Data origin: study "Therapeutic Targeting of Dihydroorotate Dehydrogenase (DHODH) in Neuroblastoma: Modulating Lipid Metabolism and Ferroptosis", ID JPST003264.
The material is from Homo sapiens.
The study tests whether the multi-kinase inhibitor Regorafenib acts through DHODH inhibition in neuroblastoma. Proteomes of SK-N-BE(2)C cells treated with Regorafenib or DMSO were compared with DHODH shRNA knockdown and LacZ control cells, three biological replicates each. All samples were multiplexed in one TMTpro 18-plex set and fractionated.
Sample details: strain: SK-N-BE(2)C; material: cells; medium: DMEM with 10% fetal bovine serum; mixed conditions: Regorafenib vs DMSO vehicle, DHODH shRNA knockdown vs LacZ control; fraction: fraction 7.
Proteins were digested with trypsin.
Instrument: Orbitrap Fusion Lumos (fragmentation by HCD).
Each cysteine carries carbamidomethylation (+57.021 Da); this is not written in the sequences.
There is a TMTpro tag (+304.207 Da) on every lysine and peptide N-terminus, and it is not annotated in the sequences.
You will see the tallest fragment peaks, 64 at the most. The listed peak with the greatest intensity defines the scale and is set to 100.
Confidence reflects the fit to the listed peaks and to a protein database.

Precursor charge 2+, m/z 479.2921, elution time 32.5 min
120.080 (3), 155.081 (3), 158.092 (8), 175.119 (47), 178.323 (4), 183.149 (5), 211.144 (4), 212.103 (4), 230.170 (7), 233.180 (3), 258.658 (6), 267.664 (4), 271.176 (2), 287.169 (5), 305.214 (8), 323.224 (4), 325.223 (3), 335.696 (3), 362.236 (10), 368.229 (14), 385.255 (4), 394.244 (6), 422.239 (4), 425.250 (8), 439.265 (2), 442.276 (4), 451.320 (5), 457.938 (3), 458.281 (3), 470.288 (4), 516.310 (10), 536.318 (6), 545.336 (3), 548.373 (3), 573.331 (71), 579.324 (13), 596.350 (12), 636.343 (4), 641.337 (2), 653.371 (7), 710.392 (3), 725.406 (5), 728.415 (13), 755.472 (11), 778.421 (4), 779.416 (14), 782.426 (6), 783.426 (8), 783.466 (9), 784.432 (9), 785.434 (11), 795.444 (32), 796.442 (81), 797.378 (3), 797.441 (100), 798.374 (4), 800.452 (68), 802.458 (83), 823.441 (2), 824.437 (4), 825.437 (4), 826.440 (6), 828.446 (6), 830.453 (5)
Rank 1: GPGGPLR
ID confidence: 0.90
Other possibilities: nothing close
Elemental formula: C36[13C]7H73N11[15N]2O11 | Theoretical neutral mass: 956.5728 Da | Matched intensity: 30% | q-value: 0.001 | Protein: Neurabin-2 (PPP1R9B, Q96SB3) | Residues: 8-14 | Organism: Homo sapiens | Order taken from the database: P2-G3, P5-L6
Peak annotations:
158.092 y1-NH3
175.119 y1
212.103 int. PGG
271.176 y2-NH3
305.214 tag ion
362.236 b1
368.229 y3-NH3
385.255 y3
422.239 int. PGGPL
425.250 y4-NH3
442.276 y4
470.288 prec-H2O²⁺
516.310 b3
545.336 a4
573.331 b4
579.324 y6-NH3
596.350 y6
755.472 a6
783.466 b6